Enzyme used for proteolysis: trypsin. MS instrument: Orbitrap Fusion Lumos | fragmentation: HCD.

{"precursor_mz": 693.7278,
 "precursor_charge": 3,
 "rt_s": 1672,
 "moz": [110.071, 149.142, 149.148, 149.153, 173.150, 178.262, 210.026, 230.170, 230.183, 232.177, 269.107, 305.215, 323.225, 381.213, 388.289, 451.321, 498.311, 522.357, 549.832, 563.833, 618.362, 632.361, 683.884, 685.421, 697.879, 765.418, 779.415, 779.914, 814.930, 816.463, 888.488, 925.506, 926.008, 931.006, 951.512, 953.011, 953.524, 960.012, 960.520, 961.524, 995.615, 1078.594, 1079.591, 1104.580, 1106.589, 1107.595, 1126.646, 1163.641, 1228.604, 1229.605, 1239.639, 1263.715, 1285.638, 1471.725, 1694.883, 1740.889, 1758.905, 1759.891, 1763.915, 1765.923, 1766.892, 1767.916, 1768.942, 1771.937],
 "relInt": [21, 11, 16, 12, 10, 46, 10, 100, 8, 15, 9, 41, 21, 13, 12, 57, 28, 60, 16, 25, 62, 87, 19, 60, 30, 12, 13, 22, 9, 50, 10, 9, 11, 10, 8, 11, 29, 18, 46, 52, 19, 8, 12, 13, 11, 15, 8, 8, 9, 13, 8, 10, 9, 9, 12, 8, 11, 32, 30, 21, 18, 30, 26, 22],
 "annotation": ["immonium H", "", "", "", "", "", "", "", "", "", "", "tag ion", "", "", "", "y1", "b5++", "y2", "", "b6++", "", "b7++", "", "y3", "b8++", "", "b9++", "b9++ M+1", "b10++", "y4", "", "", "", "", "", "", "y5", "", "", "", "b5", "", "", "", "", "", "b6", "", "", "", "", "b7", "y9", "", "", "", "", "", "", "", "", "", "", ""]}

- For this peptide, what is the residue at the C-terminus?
  That is lysine (K).

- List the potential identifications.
  (tmtpro)-GK(tmtpro)GGSMHMYAK(tmtpro), secure, 99%

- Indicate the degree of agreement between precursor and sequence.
  Expected m/z 693.7268; deviation +1.4 ppm.